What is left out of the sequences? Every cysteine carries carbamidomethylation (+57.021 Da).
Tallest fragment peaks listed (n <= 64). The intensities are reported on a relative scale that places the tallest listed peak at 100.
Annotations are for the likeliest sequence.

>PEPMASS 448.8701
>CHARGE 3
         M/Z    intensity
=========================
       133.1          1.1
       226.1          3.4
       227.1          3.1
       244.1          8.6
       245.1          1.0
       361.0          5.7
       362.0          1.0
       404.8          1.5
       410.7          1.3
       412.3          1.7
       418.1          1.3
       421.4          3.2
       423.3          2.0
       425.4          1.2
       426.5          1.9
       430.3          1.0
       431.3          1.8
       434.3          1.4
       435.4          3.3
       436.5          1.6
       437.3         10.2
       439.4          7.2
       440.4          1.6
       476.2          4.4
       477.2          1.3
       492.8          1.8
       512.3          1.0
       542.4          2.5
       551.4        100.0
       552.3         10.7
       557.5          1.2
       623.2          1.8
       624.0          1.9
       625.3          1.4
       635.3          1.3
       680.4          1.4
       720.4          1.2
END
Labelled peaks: 476.2 is y4; 551.4 is y9++; 244.1 is b2; 435.4 is b7++; 542.4 is y9-H2O++; 226.1 is b2-H2O; 477.2 is y4 isotope
Proposed peptides:
#1 DQPHFPFDEGR, probability 0.99
Formula: C60H81N17O19
Theoretical neutral mass: 1343.5895 Da
Error: -0.7 ppm
Bond coverage: 2 of 10
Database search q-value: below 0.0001
Order not shown by the fragments: D1-Q2, P3-F7, D8-R11

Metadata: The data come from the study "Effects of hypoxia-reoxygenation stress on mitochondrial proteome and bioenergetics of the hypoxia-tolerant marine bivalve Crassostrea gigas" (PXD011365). The origin of the sample is Magallana gigas. Sample conditions: material: gill mitochondria; extract: phosphoprotein-enriched mitochondrial proteins. Enzymatic digestion was performed using trypsin. The fragment scans are low resolution (about ±0.5 m/z).